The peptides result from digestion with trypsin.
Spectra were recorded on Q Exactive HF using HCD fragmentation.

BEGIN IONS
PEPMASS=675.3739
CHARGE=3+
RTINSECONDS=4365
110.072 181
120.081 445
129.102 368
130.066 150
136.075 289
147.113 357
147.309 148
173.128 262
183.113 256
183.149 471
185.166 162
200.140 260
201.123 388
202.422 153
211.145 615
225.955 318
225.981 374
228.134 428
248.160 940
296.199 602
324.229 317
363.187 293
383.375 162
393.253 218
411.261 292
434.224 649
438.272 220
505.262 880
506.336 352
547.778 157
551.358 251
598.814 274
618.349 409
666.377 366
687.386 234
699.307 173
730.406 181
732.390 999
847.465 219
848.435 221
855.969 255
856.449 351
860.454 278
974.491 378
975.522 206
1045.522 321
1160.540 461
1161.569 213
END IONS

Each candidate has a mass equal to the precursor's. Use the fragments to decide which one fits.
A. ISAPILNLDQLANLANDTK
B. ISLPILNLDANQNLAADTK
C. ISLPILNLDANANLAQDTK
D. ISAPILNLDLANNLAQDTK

Answer: B

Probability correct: 99%
Interpreted peaks:
y1	147.113
y2	248.160
y3	363.187
y4	434.224
y5	505.262
y6	618.349
y7	732.390
y8	860.454
y9	974.491
y10	1045.522
b2	201.123
b4	411.261
y1-H2O	129.102
b2-H2O	183.113
b3-H2O	296.199
b4-H2O	393.253
b5-H2O	506.336
a2	173.128
int(LP-CO)	183.149
int(LN-CO)	200.140
int(LP)	211.145
int(LN)	228.134
int(LPI)	324.229
int(PILN)	438.272
int(PILNL)	551.358
int(PILNLD)	666.377